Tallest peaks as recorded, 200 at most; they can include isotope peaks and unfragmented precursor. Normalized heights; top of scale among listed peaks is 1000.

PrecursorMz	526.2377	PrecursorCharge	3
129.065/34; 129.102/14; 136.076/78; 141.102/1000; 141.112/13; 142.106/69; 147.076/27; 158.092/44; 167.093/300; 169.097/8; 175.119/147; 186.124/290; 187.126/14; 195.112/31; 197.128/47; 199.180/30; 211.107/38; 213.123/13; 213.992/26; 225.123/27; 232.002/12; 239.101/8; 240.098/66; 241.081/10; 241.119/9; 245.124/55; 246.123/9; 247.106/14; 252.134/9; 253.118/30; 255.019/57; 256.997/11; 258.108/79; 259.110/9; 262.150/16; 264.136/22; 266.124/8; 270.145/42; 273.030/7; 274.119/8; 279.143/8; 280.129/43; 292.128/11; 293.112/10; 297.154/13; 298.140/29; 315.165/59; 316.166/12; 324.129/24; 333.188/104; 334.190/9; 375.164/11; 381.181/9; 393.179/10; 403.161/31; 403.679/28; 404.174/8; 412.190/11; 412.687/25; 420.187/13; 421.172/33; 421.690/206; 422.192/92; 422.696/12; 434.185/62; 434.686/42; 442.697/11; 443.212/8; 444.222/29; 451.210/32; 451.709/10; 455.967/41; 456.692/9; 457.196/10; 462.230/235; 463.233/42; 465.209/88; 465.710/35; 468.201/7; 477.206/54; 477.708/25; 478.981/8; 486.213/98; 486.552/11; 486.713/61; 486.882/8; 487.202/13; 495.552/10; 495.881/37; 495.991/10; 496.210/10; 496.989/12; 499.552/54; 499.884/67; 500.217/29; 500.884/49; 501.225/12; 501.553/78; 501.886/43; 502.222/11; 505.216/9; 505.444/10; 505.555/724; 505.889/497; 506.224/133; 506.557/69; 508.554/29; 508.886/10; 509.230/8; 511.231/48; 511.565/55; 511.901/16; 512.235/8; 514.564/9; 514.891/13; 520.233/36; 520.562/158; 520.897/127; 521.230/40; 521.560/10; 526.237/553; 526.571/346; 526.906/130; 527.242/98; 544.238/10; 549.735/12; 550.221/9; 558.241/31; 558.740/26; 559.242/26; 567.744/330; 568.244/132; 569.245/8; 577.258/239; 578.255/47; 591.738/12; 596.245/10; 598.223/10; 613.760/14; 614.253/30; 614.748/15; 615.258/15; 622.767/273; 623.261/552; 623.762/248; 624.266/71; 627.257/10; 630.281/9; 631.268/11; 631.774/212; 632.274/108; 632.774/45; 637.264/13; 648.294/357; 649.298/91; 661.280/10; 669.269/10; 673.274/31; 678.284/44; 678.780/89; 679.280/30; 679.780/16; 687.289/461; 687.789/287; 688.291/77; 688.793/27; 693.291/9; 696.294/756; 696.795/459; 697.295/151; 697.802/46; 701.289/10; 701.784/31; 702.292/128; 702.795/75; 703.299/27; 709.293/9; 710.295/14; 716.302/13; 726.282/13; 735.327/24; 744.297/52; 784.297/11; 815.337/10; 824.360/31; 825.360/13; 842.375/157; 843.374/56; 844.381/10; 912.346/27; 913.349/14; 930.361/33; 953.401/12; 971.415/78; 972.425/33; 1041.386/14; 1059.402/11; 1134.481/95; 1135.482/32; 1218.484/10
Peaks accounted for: 136.08 [immonium Y], 158.09 [y1-NH3], 175.12 [y1], 245.12 [y2-NH3], 262.15 [y2], 280.13 [y5-H2O^2+], 324.13 [internal HAD], 333.19 [y3], 334.19 [y3 isotope], 393.18 [y7^2+], 403.16 [internal EQY-H2O], 421.17 [internal EQY], 444.22 [y4-H2O], 456.69 [b6-NH3^2+], 457.20 [b6-NH3^2+ isotope], 462.23 [y4], 463.23 [y4 isotope], 465.21 [b6^2+], 465.71 [b6^2+ isotope], 520.23 [parent-H2O^3+], 520.56 [parent-NH3^3+], 520.90 [parent-NH3^3+ isotope], 521.23 [parent-NH3^3+ 2nd isotope], 521.56 [parent-NH3^3+ 3rd isotope], 526.24 [parent^3+], 526.57 [parent^3+ isotope], 526.91 [parent^3+ 2nd isotope], 527.24 [parent^3+ 3rd isotope], 558.24 [b8^2+], 558.74 [b8^2+ isotope], 559.24 [b8^2+ 2nd isotope], 577.26 [y5], 613.76 [b9-H2O^2+], 614.25 [b9-NH3^2+], 622.77 [b9^2+], 630.28 [y6-H2O], 631.27 [y6-NH3], 648.29 [y6], 649.30 [y6 isotope], 693.29 [b11-NH3^2+], 701.78 [b11^2+]
Likeliest peptide: K[+114.0317]EQYEHADEASR
Probability: 90%
Mods: glutarylation on K1 | Molecular formula: C65H97N19O27 | Error: +7.1 ppm | Bonds covered: 7 of 11 | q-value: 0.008 | Source protein: Filensin (BFSP1, Q12934) | Residues: 12-23 | Measured neutral mass: 1575.691 Da | Order taken from the database: K1-E5

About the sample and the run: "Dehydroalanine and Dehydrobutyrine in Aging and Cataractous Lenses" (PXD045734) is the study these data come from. Organism of origin: Homo sapiens. The proteins underwent trypsin digestion. MS/MS on Q Exactive, fragmentation by HCD.